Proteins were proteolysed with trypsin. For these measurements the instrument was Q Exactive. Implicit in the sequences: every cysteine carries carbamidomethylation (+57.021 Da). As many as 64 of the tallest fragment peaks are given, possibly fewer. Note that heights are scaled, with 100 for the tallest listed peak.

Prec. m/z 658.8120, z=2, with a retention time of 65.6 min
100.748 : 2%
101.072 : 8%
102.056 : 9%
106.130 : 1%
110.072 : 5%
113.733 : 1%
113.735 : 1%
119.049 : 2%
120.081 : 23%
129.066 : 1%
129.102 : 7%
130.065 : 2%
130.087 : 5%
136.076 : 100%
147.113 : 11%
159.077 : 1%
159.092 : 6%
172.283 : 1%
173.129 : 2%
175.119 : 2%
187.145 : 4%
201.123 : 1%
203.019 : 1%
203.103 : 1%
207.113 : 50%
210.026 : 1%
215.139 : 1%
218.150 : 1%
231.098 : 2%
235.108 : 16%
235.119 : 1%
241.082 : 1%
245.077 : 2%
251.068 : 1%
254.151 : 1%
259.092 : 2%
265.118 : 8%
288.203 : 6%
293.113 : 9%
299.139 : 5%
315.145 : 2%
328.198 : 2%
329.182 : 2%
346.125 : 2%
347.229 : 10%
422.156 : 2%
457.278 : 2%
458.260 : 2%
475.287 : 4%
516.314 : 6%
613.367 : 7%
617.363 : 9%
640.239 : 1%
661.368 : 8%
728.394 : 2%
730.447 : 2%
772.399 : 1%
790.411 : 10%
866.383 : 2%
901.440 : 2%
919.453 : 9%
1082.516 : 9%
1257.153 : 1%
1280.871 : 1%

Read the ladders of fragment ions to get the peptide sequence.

The precursor appears at m/z 658.8120 with charge 2+; its neutral mass is 1315.609 Da.

y series, C-terminal end first, starting from the mass of water plus a proton (19.018):
y1 147.113: +128.095 = K
y3 347.229: +200.116 = a gap that may be L/I + S, or T + V (this step gives no order)
y4 475.287: +128.058 = Q
y5 661.368: +186.081 = W
y6 790.411: +129.043 = E
y7 919.453: +129.042 = E
y8 1082.516: +163.063 = Y
From the last y ion up to MH+: 234.10 = a gap that may be A + Y, or F + S, or H + P (this step gives no order)

These singly charged ions give only part of the sequence: [234.10 Da]YEEWQ[200.116 Da]K.

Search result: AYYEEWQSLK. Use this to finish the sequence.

234.10 Da is AY, whose residues add up to 234.100.
200.116 Da is SL, whose residues add up to 200.116.
The whole peptide comes to 1315.608 Da, against 1315.609 measured.

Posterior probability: 99%
Explained peaks:
immonium Y	136.076
a2	207.113
b2	235.108
y1	147.113
y3	347.229
y6	790.411
immonium E	102.056
y8	1082.516
y7	919.453
int. YE	293.113
immonium Q	101.072
int. YE-CO	265.118
y5	661.368
y1-H2O	129.102
immonium W	159.092
y1-NH3	130.087
y4	475.287
int. QSL	329.182
y4-NH3	458.260
int. SL-CO	173.129
int. YEE	422.156
int. EE-CO	231.098
y7-H2O	901.440
int. WQ	315.145
int. EE	259.092
y4-H2O	457.278
int. EE-H2O	241.082
y6-H2O	772.399
int. SL	201.123